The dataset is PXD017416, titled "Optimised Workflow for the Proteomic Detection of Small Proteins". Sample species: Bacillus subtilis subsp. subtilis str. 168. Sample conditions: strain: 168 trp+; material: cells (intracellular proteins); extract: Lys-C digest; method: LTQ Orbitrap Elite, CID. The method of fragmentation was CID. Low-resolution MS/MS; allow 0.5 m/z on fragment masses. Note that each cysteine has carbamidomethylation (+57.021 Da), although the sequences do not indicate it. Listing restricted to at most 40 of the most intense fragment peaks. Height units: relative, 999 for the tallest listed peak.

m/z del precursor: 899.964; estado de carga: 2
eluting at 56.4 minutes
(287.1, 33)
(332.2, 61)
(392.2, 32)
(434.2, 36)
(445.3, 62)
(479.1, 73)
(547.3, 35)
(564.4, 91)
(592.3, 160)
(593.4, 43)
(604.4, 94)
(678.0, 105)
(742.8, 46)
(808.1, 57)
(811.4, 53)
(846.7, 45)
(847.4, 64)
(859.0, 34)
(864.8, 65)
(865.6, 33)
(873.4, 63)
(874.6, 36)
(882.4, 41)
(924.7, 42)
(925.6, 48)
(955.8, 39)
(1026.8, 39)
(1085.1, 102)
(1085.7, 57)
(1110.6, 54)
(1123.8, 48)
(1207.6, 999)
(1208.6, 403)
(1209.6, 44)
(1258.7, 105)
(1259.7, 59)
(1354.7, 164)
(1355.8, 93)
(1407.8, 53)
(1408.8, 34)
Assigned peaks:
- 392.2: y4
- 925.6: y9
- 1110.6: y11 +GQ
- 1207.6: y12 +P
- 604.4: y12^2
- 1354.7: y13 +F
- 678.0: y13^2
- 808.1: y15^2 +FL
- 332.2: b3 +IAF
- 445.3: b4 +L
- 592.3: b5 +F
- 1407.8: b13
- 564.4: a5
- 593.4: b5 13C
- 1208.6: y12 13C
- 1355.8: y13 13C
- 1408.8: b13 13C
Sequence: IAFLFPGQGSQ(+0.98)FIGMGK
Reliability: 80%
Alternative assignments: IAFLFPGQ(+0.98)GSQFIGMGK [10%]
Precursor neutral mass: 1797.913 Da